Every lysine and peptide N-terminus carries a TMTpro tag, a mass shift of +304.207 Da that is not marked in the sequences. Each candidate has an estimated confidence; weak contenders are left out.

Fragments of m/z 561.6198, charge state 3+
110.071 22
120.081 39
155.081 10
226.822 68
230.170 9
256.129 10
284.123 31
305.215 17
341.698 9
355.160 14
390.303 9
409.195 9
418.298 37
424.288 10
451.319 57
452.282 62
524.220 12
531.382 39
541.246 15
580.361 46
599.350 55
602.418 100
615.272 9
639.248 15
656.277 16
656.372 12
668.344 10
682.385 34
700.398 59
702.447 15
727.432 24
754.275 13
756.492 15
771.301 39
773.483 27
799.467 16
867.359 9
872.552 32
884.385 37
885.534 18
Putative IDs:
  FFTVLDDDRHN - 0.99
Mods: only the fixed ones
Calculated monoisotopic mass: 1681.8385 Da
Explained intensity: 44%
Neutral mass: 1681.838 Da
Peptide ends: one end was not made by the enzyme
What each peak is: 110.071 -> H immonium, 120.081 -> F immonium, 305.215 -> tag ion, 409.195 -> y3-NH3, 424.288 -> a1, 452.282 -> b1, 524.220 -> y4-NH3, 541.246 -> y4, 599.350 -> b2, 639.248 -> y5-NH3, 656.277 -> y5, 682.385 -> b3-H2O, 700.398 -> b3, 754.275 -> y6-NH3, 771.301 -> y6, 799.467 -> b4, 867.359 -> y7-NH3, 884.385 -> y7

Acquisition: The peptides result from digestion with trypsin. Acquisition was done on Orbitrap Fusion Lumos.